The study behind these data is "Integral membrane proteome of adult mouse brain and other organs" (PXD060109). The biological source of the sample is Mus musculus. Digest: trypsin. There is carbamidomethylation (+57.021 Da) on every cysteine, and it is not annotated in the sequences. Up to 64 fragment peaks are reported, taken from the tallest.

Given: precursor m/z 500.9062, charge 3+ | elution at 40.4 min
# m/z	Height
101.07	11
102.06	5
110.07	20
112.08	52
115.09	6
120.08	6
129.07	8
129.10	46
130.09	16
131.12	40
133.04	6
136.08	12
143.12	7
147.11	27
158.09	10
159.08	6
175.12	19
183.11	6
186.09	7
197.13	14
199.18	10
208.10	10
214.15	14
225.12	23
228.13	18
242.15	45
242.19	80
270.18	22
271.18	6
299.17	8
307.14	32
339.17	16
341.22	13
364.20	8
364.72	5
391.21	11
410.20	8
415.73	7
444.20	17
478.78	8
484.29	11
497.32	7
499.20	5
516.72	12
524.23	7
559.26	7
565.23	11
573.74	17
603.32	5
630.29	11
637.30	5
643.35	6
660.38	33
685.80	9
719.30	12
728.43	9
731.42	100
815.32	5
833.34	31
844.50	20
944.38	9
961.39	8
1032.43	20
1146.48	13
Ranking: {"LQINAQNCVH(ox)CK": "35%", "other": "65%"}
Annotated peaks: 147.11 y1; 307.14 y2; 559.26 y4; 719.30 y5; 833.34 y6; 961.39 y7; 1032.43 y8; 516.72 y8(2+); 1146.48 y9; 573.74 y9(2+); 630.29 y10(2+); 242.15 b2; 129.10 y1-H2O; 130.09 y1-NH3; 565.23 y9-NH3(2+); 685.80 y11-NH3(2+); 225.12 b2-NH3; 214.15 a2; 299.17 int INA; 101.07 imm. Q; 110.07 imm. H; 133.04 imm. C(cam)